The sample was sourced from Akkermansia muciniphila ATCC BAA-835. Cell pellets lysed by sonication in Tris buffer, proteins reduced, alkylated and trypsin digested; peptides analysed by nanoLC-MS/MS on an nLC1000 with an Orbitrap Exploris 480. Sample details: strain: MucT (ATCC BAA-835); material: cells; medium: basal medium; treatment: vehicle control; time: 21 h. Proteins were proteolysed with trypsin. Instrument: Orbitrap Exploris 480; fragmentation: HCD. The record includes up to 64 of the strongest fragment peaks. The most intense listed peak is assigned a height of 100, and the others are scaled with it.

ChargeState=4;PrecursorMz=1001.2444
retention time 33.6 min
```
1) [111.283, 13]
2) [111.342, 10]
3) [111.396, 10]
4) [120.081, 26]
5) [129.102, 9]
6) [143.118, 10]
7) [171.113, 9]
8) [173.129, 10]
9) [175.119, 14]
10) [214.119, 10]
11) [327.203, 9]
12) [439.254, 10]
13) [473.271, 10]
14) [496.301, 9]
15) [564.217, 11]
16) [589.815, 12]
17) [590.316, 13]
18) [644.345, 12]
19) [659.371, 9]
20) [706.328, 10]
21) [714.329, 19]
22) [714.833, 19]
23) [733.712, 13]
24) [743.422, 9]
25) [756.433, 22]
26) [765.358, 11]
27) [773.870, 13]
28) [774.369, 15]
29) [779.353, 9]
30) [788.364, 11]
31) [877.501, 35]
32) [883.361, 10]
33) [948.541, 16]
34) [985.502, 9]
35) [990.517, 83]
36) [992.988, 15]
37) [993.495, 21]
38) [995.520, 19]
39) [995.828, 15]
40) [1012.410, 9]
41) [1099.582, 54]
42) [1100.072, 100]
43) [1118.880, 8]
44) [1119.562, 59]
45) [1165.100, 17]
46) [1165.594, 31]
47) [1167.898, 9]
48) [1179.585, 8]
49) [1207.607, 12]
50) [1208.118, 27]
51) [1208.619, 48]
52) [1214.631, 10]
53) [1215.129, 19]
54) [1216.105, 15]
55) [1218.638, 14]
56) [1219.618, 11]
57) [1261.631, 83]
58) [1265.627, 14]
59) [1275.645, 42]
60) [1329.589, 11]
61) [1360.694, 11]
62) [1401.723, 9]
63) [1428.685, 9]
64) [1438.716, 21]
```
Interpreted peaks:
y21^2+	1099.582
y8	877.501
y22^2+ iso1	1165.594
imm F	120.081
y23^2+ iso1	1215.129
b13^2+ iso1	714.833
b13^2+	714.329
y22^2+	1165.100
y9	948.541
y1	175.119
y8^2+	439.254
b2	214.119
y23^2+	1214.631
b14-NH3^2+	779.353
b3	327.203
Suggested sequence: VNLIGEHTDYNNGFVMPMALDNHCVVAVAPSPVGKHR
Chance of being right: 90%
Competing matches: nothing close
Elemental formula: C175H273N51O51S3
Calculated monoisotopic mass: 4000.9499 Da
Matched intensity: 24%
Backbone bonds with an ion: 9 of 36
Protein: Galactokinase (Amuc_0969, B2UQR6)
Residues: 35-71
Organism: Akkermansia muciniphila
Neutral mass: 4000.948 Da